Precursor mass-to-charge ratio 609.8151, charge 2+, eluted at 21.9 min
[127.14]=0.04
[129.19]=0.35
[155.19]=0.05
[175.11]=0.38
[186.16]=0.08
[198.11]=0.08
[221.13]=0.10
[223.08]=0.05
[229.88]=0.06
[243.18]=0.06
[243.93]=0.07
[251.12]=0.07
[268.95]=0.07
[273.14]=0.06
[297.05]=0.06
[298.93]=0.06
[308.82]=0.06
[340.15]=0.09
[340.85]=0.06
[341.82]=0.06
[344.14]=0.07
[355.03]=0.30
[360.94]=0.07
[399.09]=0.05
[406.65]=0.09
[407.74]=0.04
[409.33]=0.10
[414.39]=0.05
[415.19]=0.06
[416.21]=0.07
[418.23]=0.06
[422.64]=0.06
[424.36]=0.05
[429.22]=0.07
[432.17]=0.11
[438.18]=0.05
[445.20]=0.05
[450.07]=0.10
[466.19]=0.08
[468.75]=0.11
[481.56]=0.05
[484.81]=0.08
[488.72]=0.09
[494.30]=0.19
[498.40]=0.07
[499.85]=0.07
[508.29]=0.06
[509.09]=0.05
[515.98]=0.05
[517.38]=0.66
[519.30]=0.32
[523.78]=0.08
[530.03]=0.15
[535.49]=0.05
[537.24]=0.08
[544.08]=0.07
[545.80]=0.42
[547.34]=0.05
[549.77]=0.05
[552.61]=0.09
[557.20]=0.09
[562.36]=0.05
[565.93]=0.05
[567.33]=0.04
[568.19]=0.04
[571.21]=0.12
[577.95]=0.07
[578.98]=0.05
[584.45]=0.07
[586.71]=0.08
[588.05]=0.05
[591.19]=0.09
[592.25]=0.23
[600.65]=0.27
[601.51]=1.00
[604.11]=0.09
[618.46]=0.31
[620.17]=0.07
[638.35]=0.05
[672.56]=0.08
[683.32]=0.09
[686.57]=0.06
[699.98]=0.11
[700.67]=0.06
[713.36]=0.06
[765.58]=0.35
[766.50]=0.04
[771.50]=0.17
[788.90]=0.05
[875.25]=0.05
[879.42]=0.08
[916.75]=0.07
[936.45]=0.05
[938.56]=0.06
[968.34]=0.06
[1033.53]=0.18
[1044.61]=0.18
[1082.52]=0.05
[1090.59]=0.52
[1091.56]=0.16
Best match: KGPGNFVSAADR
Chance of being right: 99%
Mods: none
Formula: C52H83N17O17
Calculated monoisotopic mass: 1217.6153 Da
Mass error: +0.3 ppm
Bond coverage: 9 of 11
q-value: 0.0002
Neutral mass: 1217.616 Da
Peak identities: [(175.11, "y1"), (186.16, "b2"), (273.14, "y2-NH3"), (340.15, "b4"), (432.17, "y4"), (468.75, "y9²⁺"), (517.38, "y10²⁺"), (519.30, "y5"), (545.80, "y11²⁺"), (618.46, "y6"), (683.32, "b7-NH3"), (765.58, "y7"), (766.50, "y7+i"), (879.42, "y8"), (936.45, "y9"), (1033.53, "y10"), (1044.61, "b11"), (1090.59, "y11"), (1091.56, "y11+i")]

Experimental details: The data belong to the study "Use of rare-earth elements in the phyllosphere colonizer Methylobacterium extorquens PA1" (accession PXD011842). The sample comes from Methylorubrum extorquens PA1. Experimental condition: strain: PA1; material: bacterial cells. Protease used: trypsin. Measured on Orbitrap Fusion (HCD). Fragment masses are of low resolution, good to about 0.5 m/z.